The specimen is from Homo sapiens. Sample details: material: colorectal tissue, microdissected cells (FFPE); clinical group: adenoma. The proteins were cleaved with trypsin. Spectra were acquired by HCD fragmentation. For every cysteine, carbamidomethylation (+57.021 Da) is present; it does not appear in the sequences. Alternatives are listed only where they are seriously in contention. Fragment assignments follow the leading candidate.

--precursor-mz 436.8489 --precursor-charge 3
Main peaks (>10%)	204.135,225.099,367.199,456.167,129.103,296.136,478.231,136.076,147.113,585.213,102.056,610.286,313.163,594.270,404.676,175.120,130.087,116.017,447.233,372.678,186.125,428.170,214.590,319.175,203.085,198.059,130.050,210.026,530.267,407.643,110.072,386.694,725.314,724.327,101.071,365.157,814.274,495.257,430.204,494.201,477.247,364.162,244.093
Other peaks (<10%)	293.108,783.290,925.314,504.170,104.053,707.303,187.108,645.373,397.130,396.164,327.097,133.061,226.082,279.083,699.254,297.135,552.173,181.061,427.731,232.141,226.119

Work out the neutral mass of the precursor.
1307.525 Da [(m/z − 1.00728) × 3].

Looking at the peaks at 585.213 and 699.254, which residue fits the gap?
For a gap of 114.041, the match is asparagine (N), with residue mass 114.043.

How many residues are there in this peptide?
Peptide length = 11 residues.

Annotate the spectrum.
204.135: y2
225.099: b2
367.199: y3
456.167: b4
129.103: y1-H2O
296.136: b3
478.231: y4-NH3
136.076: Y immonium
147.113: y1
585.213: b5
102.056: E immonium
610.286: y5
130.087: y1-NH3
186.125: y2-H2O
428.170: a4
407.643: b7++
110.072: H immonium
724.327: y6
101.071: Q immonium
814.274: b7
495.257: y4
477.247: y4-H2O
244.093: internal-EN
293.108: b5++
925.314: b8-NH3
707.303: y6-NH3
187.108: y2-NH3
226.082: internal-EN-H2O
699.254: b6
297.135: y5-NH3++

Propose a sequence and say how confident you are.
SHACENDQYGK
Reliability: high, 99%

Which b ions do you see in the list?
b2, b3, b4, b5, b6 and b7.

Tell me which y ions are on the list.
y1, y2, y3, y4, y5 and y6.

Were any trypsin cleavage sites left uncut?
No.

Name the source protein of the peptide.
Prolow-density lipoprotein receptor-related protein 1 (LRP1, Q07954), residues 475 to 485.